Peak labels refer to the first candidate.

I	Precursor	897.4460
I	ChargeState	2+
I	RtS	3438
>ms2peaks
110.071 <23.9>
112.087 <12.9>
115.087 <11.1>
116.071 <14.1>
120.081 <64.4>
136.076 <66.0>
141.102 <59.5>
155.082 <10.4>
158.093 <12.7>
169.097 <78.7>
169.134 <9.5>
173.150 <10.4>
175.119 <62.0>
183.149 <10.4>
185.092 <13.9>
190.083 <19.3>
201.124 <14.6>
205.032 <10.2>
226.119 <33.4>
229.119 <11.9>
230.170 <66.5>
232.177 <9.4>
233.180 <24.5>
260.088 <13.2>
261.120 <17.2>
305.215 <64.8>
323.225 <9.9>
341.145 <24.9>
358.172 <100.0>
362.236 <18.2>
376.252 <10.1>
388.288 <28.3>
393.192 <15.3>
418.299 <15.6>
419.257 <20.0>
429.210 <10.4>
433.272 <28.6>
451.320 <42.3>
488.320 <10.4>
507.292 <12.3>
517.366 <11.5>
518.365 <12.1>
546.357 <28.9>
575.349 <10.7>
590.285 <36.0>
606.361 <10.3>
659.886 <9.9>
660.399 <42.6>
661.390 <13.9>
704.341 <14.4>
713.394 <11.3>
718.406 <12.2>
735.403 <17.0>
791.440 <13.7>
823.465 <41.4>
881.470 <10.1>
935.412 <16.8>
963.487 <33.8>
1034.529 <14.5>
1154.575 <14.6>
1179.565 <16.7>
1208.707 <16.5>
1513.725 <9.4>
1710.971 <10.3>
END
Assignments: 190.083 is y2 +GN, 261.120 is y3 +A, 358.172 is y4 +P, 429.210 is y5 +A, 362.236 is b1 +[+304.2071]-G, 433.272 is b2 +A, 546.357 is b3 +I, 660.399 is b4 +N, 791.440 is b5 +M, 963.487 is b7 +GD, 1034.529 is b8 +A, 341.145 is y4-NH3, 518.365 is a3, 226.119 is int(PAG), 120.081 is imm(F), 305.215 is cleaved tag
Shortlist: {"[+304.2071]-GAINMGDAFSPAPAGN": "very high"}
Calculated monoisotopic mass: 1792.8739 Da; Matched intensity: 35%; Cleavages seen: 11 of 15; Species: Homo sapiens; Measured neutral mass: 1792.877 Da; Order taken from the database: G6-D7, F9-P11, G15-N16

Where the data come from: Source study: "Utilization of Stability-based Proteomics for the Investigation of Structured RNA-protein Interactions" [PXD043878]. The sample derives from Homo sapiens. Conditions of this sample: strain: LNCaP; material: nuclear lysate. Protein digestion was performed with trypsin. Acquisition details: instrument Orbitrap Exploris 480, fragmentation HCD.